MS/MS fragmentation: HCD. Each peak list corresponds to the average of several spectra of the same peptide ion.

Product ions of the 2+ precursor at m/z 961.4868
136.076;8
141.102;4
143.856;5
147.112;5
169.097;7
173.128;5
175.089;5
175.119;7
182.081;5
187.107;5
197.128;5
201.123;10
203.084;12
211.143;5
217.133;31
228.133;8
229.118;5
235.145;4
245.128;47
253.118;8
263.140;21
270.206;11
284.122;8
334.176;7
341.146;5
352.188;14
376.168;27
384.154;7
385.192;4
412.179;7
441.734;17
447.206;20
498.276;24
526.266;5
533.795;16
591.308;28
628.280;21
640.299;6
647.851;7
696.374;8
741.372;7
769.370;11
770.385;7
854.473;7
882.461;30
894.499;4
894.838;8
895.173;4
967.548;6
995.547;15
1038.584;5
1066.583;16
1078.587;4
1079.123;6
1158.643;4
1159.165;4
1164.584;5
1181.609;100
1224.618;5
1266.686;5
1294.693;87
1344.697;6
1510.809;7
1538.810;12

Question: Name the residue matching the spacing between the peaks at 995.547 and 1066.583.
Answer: Here the gap is 71.036, a match for alanine (A) with its residue mass of 71.037.

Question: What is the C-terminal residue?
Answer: Y, tyrosine.

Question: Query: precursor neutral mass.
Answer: 1920.959 Da, from (m/z − 1.00728) × 2.

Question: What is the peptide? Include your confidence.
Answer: {"RGAPNC[+57.0215]LLLADLPFMAY": "near certain"}

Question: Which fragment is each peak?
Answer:
182.081,y1
253.118,y2
384.154,y3
628.280,y5
1266.686,y11
769.370,b7
882.461,b8
441.734,b8^2
995.547,b9
498.276,b9^2
1066.583,b10
533.795,b10^2
1181.609,b11
591.308,b11^2
1294.693,b12
647.851,b12^2
696.374,b13^2
1538.810,b14
1164.584,b11-17
741.372,a7
854.473,a8
967.548,a9
1038.584,a10
1510.809,a14
141.102,internal AP-28
169.097,internal AP
175.089,internal MA-28
201.123,internal DL-28
203.084,internal MA
211.143,internal LP
217.133,internal PF-28
229.118,internal DL
245.128,internal PF
376.168,internal PFM
447.206,internal PFMA
136.076,imm Y
770.385,b7 iso1